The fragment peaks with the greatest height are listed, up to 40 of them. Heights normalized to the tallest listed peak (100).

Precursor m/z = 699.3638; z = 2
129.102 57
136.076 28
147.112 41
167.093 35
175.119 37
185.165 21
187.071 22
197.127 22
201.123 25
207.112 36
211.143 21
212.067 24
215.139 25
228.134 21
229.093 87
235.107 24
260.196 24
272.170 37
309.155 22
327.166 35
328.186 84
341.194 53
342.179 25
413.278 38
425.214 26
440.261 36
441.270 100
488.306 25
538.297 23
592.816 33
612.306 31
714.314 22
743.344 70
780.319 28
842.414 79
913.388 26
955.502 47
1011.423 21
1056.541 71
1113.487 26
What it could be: {"NNLTIVMGDVH[Carbamidomethyl]K": 0.90}
Calculated monoisotopic mass: 1396.7133 Da | Precursor mass error: -0.2 ppm | Bonds covered: 9 of 11 | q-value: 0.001 | Precursor neutral mass: 1396.713 Da | Stretches of unproven order: G8-D9
Peak assignments:
mz,ion
229.09,b2
842.41,y7
1056.54,y9
743.34,y6
129.10,y1-H2O
341.19,y2
955.50,y8
147.11,y1
440.26,y3
612.31,y5
425.21,b4-H2O
342.18,b3
215.14,int(LT)
212.07,b2-NH3
538.30,b5-H2O
197.13,int(LT-H2O)
228.13,int(NL)

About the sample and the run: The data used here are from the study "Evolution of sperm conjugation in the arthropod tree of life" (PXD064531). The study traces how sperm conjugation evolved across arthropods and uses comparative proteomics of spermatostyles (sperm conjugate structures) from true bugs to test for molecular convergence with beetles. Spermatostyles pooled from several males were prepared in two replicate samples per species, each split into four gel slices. Sample details: organism: Cuerna striata; material: spermatostyles (pooled from several males); extract: SDS-PAGE gel slice, in-gel tryptic digest; fraction: gel slice 2. Digestion: trypsin. The spectra were recorded on Orbitrap Fusion Lumos.